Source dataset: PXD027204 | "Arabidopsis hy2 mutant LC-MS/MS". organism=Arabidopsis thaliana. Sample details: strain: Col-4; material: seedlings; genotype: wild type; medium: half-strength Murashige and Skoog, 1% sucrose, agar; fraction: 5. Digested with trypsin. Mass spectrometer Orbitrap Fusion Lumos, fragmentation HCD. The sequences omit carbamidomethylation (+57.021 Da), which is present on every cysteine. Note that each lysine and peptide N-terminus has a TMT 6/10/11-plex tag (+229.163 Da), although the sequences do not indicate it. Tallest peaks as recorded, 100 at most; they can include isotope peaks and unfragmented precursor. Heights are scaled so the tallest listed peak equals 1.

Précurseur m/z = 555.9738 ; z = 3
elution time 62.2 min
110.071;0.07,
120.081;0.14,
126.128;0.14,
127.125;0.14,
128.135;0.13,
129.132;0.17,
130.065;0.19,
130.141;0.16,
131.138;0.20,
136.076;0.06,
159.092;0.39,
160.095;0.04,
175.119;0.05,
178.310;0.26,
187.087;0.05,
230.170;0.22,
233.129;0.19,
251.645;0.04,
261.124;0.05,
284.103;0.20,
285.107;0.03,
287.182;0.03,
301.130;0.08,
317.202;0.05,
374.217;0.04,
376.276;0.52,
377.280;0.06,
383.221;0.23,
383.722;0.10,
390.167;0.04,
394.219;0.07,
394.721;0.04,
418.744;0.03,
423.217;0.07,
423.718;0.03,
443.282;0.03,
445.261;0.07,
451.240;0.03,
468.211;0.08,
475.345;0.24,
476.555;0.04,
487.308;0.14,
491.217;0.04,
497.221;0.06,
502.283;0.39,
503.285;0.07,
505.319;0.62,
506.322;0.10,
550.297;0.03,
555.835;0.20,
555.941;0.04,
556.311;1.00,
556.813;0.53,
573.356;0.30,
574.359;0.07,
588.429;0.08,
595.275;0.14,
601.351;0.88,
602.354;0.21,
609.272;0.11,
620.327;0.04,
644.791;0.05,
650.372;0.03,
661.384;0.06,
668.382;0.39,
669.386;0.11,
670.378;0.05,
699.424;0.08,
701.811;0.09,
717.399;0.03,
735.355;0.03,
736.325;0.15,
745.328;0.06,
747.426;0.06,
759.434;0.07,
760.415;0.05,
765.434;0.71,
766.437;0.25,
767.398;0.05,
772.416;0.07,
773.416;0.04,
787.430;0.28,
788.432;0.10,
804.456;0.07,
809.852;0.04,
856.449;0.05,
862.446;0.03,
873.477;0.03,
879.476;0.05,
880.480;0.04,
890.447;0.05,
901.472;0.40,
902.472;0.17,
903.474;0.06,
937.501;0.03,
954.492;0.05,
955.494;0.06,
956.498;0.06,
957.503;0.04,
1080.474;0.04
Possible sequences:
1) SQGVWNPYEK: confident
Modifications: only the fixed ones | Calculated monoisotopic mass: 1664.8928 Da | Precursor error: +4.1 ppm | Explained intensity: 62% | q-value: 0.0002 | Measured neutral mass: 1664.900 Da
Peak identities: y1 376.276; y2 505.319; y3 668.382; y4 765.434; y4^2 383.221; y5 879.476; b1 317.202; b2 445.261; b3 502.283; b4 601.351; b5 787.430; b6 901.472; y2-H2O 487.308; y3-H2O 650.372; y4-H2O 747.426; y4-H2O^2 374.217; y5-NH3 862.446; a4 573.356; a5 759.434; a6 873.477; prec-NH3^3 550.297; PY-CO internal 233.129; PY internal 261.124; WN internal 301.130; PYE internal 390.167; Imm-Y 136.076; Imm-W 159.092; intact tag 230.170; reporter 126.128; reporter 127.125; reporter 128.135; reporter 129.132; reporter 130.141; reporter 131.138; Imm-W M+1 160.095; y1 M+1 377.280; y4^2 M+1 383.722; b3 M+1 503.285; y2 M+1 506.322; a4 M+1 574.359; b4 M+1 602.354; y3 M+1 669.386; y4 M+1 766.437; b5 M+1 788.432; y5 M+1 880.480; b6 M+1 902.472; b6 M+2 903.474